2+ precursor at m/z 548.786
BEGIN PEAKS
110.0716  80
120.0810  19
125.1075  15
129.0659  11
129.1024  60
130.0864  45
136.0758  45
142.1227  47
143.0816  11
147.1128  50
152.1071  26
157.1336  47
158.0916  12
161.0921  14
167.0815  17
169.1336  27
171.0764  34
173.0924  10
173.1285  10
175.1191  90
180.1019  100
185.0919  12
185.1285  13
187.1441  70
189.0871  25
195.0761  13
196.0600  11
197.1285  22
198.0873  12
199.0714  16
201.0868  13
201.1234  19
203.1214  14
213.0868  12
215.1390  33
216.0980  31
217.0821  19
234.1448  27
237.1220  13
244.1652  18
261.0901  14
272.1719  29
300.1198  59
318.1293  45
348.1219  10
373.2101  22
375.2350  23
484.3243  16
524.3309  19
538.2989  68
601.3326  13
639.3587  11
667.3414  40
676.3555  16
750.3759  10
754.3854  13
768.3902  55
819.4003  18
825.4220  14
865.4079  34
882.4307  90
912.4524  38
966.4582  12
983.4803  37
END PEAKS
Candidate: LTNTEYTVR [99%]
Modifications: none
Chemical formula: C47H77N13O17
Intensity explained: 34%
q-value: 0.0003
Measured neutral mass: 1095.557 Da
Ion assignments: y1 (175.1191); y3 (375.2350); y4 (538.2989); y5 (667.3414); y6 (768.3902); y7 (882.4307); y8 (983.4803); b2 (215.1390); y1-NH3 (158.0916); y6-H2O (750.3759); y7-NH3 (865.4079); y8-NH3 (966.4582); b2-H2O (197.1285); a2 (187.1441); immonium Y (136.0758)

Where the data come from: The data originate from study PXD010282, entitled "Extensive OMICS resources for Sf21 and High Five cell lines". Organisms in this study: Spodoptera frugiperda and Trichoplusia ni. Recorded for this sample: strain: Sf21; material: cells; extract: tryptic peptides, high pH reversed-phase prefractionated; method: MaxQuant Andromeda peak list, HCD FTMS. Proteins were proteolysed with trypsin. Multiply charged fragments may be listed at their singly charged m/z, since the data were charge-deconvoluted.